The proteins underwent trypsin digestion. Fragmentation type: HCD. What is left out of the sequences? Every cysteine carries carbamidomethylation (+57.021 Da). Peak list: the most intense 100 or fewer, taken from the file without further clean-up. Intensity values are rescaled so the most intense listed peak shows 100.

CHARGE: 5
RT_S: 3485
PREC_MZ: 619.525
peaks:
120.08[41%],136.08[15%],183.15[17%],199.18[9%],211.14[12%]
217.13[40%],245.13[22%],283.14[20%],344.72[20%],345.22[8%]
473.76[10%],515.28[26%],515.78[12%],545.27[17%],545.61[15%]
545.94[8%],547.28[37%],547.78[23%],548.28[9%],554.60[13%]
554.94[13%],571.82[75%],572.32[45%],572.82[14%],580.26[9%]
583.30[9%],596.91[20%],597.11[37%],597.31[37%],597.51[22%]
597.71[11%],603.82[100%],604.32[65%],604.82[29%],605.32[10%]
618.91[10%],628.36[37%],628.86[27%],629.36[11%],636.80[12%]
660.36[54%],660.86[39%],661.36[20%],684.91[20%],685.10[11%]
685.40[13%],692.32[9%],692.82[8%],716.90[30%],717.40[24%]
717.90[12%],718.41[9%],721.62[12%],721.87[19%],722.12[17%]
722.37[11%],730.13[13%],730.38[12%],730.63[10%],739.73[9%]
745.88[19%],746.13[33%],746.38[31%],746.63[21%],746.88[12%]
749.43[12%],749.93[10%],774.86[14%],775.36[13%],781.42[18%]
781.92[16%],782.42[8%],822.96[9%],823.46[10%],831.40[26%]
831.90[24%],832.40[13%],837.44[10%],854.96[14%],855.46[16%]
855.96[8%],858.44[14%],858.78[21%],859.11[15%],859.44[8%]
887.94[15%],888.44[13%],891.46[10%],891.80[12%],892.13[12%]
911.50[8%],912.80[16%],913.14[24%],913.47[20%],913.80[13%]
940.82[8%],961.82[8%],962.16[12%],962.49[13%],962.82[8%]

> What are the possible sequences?
LPFYNQDHEKLFELILM[+15.9949]EEIRFPR
Estimated confidence: secure

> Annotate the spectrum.
344.72	y5++
473.76	y7++
547.28	y8++
603.82	y9++
660.36	y10++
716.90	y11++
781.42	y12++
854.96	y13++
911.50	y14++
858.44	y20+++
912.80	y21+++
961.82	y22+++
596.91	y23^5
211.14	b2
636.80	b10++
831.40	b13++
554.60	b13+++
887.94	b14++
515.28	y8-CH4SO++
571.82	y9-CH4SO++
628.36	y10-CH4SO++
183.15	a2
120.08	F immonium
136.08	Y immonium
345.22	y5++ M+1
515.78	y8-CH4SO++ M+1
547.78	y8++ M+1
548.28	y8++ M+2
554.94	b13+++ M+1
572.32	y9-CH4SO++ M+1
572.82	y9-CH4SO++ M+2
597.11	y23^5 M+1
597.31	y23^5 M+2
597.51	y23^5 M+3
604.32	y9++ M+1
604.82	y9++ M+2
605.32	y9++ M+3
628.86	y10-CH4SO++ M+1
629.36	y10-CH4SO++ M+2
660.86	y10++ M+1
661.36	y10++ M+2
717.40	y11++ M+1
781.92	y12++ M+1
782.42	y12++ M+2
831.90	b13++ M+1
832.40	b13++ M+2
855.46	y13++ M+1
855.96	y13++ M+2
858.78	y20+++ M+1
859.11	y20+++ M+2
859.44	y20+++ M+3
888.44	b14++ M+1
913.14	y21+++ M+1
913.47	y21+++ M+2
913.80	y21+++ M+3
962.16	y22+++ M+1
962.49	y22+++ M+2
962.82	y22+++ M+3